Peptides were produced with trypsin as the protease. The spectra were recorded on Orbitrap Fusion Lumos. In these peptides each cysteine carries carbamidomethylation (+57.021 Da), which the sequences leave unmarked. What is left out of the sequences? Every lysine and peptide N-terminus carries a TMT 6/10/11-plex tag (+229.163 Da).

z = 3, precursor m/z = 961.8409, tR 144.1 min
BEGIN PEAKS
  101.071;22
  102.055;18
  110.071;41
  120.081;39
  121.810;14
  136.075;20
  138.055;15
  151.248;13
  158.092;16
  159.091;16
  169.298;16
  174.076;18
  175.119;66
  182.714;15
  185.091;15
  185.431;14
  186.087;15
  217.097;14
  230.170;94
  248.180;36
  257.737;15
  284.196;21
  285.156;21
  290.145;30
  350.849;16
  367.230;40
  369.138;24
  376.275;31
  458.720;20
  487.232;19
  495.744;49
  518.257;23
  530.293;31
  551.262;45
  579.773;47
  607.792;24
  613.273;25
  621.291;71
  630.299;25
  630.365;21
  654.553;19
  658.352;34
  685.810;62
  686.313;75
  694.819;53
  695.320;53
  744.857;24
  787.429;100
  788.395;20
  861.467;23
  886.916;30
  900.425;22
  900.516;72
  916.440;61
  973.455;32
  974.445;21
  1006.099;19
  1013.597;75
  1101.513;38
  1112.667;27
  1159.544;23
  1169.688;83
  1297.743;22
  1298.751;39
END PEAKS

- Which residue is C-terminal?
  Arginine, symbol R.

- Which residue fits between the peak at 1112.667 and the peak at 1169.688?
  The observed gap, 57.021, agrees with the residue mass of glycine (G), 57.021.

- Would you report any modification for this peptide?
  Negative.

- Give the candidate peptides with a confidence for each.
  1. HYQEEGQGTEVVQGVLLGLVVEDR (prob. 99%)

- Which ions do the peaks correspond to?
  175.12 is y1, 290.15 is y2, 518.26 is y4, 787.43 is y7, 900.52 is y8, 1013.60 is y9, 1112.67 is y10, 1169.69 is y11, 1297.74 is y12, 367.23 is b1, 530.29 is b2, 658.35 is b3, 916.44 is b5, 458.72 is b5^2+, 973.46 is b6, 487.23 is b6^2+, 1101.51 is b7, 551.26 is b7^2+, 579.77 is b8^2+, 630.30 is b9^2+, 694.82 is b10^2+, 158.09 is y1-NH3, 621.29 is b9-H2O^2+, 685.81 is b10-H2O^2+, 686.31 is b10-NH3^2+, 186.09 is int GQ, 284.20 is int LLG, 285.16 is int VQG, 101.07 is immonium Q, 102.06 is immonium E, 110.07 is immonium H, 136.08 is immonium Y, 230.17 is whole tag, 695.32 is b10^2+ M+1

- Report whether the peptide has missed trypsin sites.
  No.